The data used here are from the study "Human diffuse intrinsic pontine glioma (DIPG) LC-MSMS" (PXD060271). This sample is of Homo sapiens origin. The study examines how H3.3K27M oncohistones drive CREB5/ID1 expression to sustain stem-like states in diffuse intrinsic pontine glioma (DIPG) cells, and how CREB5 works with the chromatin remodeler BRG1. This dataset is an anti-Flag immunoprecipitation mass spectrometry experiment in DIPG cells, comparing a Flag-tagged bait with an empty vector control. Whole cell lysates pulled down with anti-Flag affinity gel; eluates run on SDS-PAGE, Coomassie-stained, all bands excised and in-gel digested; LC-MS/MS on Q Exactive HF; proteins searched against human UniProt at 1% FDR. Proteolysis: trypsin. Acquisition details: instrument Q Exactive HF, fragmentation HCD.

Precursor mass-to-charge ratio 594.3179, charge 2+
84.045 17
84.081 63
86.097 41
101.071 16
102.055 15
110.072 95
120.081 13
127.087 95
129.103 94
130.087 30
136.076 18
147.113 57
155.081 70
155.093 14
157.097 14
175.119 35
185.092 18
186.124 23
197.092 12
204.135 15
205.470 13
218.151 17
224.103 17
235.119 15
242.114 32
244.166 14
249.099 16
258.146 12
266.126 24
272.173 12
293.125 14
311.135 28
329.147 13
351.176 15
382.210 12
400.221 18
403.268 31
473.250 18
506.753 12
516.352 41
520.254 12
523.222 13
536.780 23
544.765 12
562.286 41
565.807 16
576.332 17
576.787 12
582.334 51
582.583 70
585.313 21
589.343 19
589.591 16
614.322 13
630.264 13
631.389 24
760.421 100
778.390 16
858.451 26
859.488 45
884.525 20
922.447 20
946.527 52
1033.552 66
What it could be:
1) GPSSVEDIK[Carbamidomethyl]AK (0.90)
Mods: carbamidomethylation on K9 | Molecular formula: C50H86N14O19 | Monoisotopic mass: 1186.6194 Da | Precursor mass error: +1.6 ppm | Backbone bonds with an ion: 9 of 10 | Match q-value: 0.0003 | Source protein: Nucleophosmin (NPM1, P06748) | Position in protein: 240-250 | Organism: Homo sapiens | Measured neutral mass: 1186.621 Da | Order taken from the database: E6-D7
Fragment ions: 147.11 = y1 | 218.15 = y2 | 403.27 = y3 | 516.35 = y4 | 760.42 = y6 | 859.49 = y7 | 946.53 = y8 | 1033.55 = y9 | 565.81 = y10^2+ | 155.08 = b2 | 242.11 = b3 | 329.15 = b4 | 129.10 = y1-18 | 130.09 = y1-17 | 224.10 = b3-18 | 311.14 = b4-18 | 127.09 = a2 | 585.31 = precursor-18^2+ | 157.10 = internal-PS-28 | 185.09 = internal-PS | 84.05 = imm E-18 | 84.08 = imm K-17 | 86.10 = imm L/I | 102.06 = imm E